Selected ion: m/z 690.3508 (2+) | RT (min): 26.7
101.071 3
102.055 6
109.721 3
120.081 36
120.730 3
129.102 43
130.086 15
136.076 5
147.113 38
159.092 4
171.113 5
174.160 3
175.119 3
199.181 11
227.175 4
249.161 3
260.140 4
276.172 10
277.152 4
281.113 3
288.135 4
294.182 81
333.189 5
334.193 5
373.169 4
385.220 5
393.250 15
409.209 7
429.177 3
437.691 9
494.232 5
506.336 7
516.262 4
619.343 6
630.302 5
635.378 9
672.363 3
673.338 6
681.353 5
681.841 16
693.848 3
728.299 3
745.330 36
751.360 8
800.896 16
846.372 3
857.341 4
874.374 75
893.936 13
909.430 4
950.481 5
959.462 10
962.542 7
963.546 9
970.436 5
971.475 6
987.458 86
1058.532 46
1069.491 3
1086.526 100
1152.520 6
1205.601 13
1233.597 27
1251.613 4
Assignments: {"y1": 147.113, "y2": 294.182, "y3": 393.250, "y4": 506.336, "y5": 635.378, "b3": 385.220, "b4": 516.262, "b5": 630.302, "b6": 745.330, "b6++": 373.169, "b7": 874.374, "b7++": 437.691, "b8": 987.458, "b8++": 494.232, "b9": 1086.526, "b10": 1233.597, "y1-H2O": 129.102, "y1-NH3": 130.086, "y2-H2O": 276.172, "y2-NH3": 277.152, "b6-NH3": 728.299, "b7-NH3": 857.341, "b7-NH3++": 429.177, "b8-NH3": 970.436, "b9-NH3": 1069.491, "a8": 959.462, "a9": 1058.532, "a10": 1205.601, "precursor-H2O++": 681.353, "precursor-NH3++": 681.841, "Imm-E": 102.055, "Imm-F": 120.081}
Top candidate: RVEMNDELVFK
Assignment confidence: probable
Elemental formula: C60H98N16O19S
Share of listed intensity explained: 80%
Cleavages seen: 8 of 10
Taxon: Cellulophaga lytica
Order not shown by the fragments: R1-E3

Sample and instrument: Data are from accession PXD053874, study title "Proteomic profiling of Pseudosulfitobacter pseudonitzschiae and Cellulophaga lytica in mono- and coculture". The study's record names Cellulophaga lytica and Pseudosulfitobacter pseudonitzschiae. Enzyme used for proteolysis: trypsin. Mass spectrometer: Orbitrap Exploris 480. Fragmentation method: HCD.